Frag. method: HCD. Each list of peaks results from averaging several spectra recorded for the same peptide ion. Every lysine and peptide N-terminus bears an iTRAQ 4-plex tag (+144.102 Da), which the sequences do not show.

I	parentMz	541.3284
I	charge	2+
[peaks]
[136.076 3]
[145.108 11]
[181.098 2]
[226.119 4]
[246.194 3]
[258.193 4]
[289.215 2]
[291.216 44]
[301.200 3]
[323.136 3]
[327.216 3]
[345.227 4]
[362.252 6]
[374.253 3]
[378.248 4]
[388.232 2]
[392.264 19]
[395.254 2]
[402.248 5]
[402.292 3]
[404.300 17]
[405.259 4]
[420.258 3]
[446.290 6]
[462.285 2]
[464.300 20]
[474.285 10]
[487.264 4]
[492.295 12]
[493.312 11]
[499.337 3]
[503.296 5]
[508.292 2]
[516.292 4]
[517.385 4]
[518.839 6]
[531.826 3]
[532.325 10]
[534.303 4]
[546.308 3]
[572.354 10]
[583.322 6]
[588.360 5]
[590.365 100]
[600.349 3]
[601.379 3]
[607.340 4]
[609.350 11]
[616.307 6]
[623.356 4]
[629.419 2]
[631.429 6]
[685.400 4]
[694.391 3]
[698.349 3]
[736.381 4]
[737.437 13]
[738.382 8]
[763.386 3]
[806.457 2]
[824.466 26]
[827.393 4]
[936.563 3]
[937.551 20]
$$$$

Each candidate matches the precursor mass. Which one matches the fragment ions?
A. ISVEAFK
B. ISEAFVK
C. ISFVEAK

C.

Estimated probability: 0.98
Identified fragments:
- y1, 291.216
- y2, 362.252
- y4, 590.365
- y5, 737.437
- y6, 824.466
- b1, 258.193
- b2, 345.227
- b3, 492.295
- y4-H2O, 572.354
- y6-H2O, 806.457
- b2-H2O, 327.216
- b3-H2O, 474.285
- a3, 464.300
- prec-H2O++, 532.325
- tag ion, 145.108